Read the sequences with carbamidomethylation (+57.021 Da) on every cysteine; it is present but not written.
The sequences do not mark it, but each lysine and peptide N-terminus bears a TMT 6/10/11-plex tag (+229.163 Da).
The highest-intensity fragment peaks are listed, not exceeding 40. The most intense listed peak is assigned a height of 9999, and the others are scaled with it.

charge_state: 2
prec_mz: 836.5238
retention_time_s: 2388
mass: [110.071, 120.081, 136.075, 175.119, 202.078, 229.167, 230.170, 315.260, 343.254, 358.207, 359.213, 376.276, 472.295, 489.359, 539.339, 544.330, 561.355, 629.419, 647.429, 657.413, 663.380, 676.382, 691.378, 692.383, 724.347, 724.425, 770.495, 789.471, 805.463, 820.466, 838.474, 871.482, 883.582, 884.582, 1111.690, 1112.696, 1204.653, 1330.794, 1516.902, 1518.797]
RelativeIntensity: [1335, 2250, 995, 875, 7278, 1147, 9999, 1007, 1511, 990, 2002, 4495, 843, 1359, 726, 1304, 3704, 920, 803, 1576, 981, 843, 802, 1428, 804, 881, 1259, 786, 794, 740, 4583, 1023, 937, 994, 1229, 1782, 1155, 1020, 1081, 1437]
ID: LGGSIILLDGQK
How sure: 0.99
PTMs: only the fixed ones | Mass error: -0.4 ppm | Bond coverage: 8 of 11 | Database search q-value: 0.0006 | Precursor neutral mass: 1671.033 Da | Stretches of unproven order: G2-S4, G10-Q11
Matched peaks: 230.17 (intact tag); 315.26 (a1); 343.25 (b1); 376.28 (y1); 544.33 (b4); 561.36 (y3); 629.42 (a5); 657.41 (b5); 676.38 (y4); 770.50 (b6); 789.47 (y5); 883.58 (b7); 884.58 (b7 13C); 1111.69 (b9)

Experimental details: The sample material stems from Chryseobacterium sp. P567. A doxycycline-degrading bacterium, Chryseobacterium sp. WX1, was studied to understand the molecular basis of doxycycline degradation. Cells were grown in triplicate in degradation medium with or without doxycycline (50 mg/L) for 24 h, and proteomes were compared by TMT-labelled quantitative proteomics, with the pooled TMT sample fractionated into 14 runs. Conditions of this sample: strain: WX1; material: cells; time: 24 h; medium: doxycycline degradation medium. Protein digestion was performed with trypsin. Fragment spectra were generated by HCD and measured on Orbitrap Exploris 480.